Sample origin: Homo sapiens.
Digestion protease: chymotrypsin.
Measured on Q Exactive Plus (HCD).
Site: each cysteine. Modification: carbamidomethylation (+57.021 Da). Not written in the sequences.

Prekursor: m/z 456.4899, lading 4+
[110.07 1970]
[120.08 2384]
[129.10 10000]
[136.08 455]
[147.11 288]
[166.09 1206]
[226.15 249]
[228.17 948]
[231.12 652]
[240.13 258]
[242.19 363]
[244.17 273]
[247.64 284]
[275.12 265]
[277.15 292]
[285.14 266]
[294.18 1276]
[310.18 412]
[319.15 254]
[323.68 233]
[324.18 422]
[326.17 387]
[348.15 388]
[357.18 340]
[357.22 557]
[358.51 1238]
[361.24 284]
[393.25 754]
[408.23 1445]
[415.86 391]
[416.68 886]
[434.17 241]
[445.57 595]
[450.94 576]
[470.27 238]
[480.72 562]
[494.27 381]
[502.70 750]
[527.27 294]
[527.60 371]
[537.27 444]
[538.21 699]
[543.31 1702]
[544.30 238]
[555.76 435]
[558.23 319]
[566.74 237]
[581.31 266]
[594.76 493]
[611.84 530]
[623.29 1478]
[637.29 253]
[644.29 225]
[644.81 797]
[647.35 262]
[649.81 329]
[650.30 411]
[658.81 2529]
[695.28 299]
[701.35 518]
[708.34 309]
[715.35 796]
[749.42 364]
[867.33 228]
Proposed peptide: DRPMHVKMDERALPK
How sure: fairly high
PTMs: none
Molecular formula: C77H131N25O22S2
Calculated monoisotopic mass: 1821.9342 Da
Mass error: -2.0 ppm
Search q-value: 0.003
Protein's organism: Homo sapiens
Precursor neutral mass: 1821.930 Da
Peptide ends: one end was not made by the enzyme
Order not shown by the fragments: D1-H5, K7-D9, E10-L13
Peak assignments:
110.07,imm. H
129.10,y1-H2O
147.11,y1
226.15,y2-H2O
244.17,y2
319.15,b5(2+)
357.22,y6(2+)
527.27,b13(3+)
544.30,y9(2+)
555.76,b9(2+)
637.29,b5